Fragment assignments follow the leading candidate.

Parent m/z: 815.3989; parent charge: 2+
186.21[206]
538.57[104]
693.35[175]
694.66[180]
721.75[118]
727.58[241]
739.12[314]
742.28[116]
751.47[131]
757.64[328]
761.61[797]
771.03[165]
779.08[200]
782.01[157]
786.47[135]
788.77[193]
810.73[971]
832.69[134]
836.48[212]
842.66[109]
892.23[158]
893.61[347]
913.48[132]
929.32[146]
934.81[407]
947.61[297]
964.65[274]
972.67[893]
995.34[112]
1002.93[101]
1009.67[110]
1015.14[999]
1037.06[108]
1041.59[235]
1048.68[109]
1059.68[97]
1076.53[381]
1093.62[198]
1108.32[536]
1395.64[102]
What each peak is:
739.12: y6
836.48: y7
893.61: y8
964.65: y9
1093.62: y10
693.35: y12++
947.61: y9-NH3
Assignment: DEYEEAGPSIVHRK
ID confidence: 99%
Modifications: none; Molecular formula: C70H108N20O25; Theoretical neutral mass: 1628.7794 Da; Explained intensity: 17%; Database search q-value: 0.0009; Protein's organism: Pogona vitticeps; Order taken from the database: D1-E2, Y3-E4, S9-K14

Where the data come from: The sample derives from Pogona vitticeps. Enzyme: trypsin. Acquired on Orbitrap Fusion Lumos. Fragment tolerance: 0.5 m/z.